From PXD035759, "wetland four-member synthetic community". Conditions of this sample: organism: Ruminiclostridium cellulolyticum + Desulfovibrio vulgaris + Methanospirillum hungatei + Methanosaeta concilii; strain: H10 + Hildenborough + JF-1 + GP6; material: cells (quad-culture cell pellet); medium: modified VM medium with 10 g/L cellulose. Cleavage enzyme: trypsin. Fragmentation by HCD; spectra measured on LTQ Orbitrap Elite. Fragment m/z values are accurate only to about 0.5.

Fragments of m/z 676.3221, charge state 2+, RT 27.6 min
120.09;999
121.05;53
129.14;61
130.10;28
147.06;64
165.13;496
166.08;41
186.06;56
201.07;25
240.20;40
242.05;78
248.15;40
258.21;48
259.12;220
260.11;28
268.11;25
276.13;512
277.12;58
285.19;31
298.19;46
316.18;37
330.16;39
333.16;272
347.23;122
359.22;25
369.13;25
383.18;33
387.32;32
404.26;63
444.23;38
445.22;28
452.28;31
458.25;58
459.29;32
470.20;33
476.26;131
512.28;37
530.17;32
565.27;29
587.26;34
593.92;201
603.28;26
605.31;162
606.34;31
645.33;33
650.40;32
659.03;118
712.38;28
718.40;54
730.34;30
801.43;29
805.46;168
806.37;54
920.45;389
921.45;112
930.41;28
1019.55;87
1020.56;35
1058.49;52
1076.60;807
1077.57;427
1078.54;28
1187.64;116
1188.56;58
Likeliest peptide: FQGVDSIEEAEK
Confidence in the match: 99%
Formula: C58H90N14O23
Precursor mass error: -0.5 ppm
From protein: Ribosome maturation factor RimM (rimM, B8I7T4)
Measured neutral mass: 1350.630 Da
Identified fragments:
y1-H2O	129.14
y1	147.06
a2	248.15
b2-NH3 or y2-NH3	259.12
b2 or y2	276.13
b3-NH3	316.18
y3-NH3	330.16
b3	333.16
y3	347.23
a4	404.26
y4-H2O	458.25
y4	476.26
b5-NH3	530.17
y5-H2O	587.26
y11-H2O^2	593.92
y5	605.31
y6	718.40
b7-NH3	730.34
y7	805.46
y7+i	806.37
y8	920.45
y8+i	921.45
y9	1019.55
y9+i	1020.56
y10	1076.60
y10+i	1077.57
b11-H2O or y11-NH3	1187.64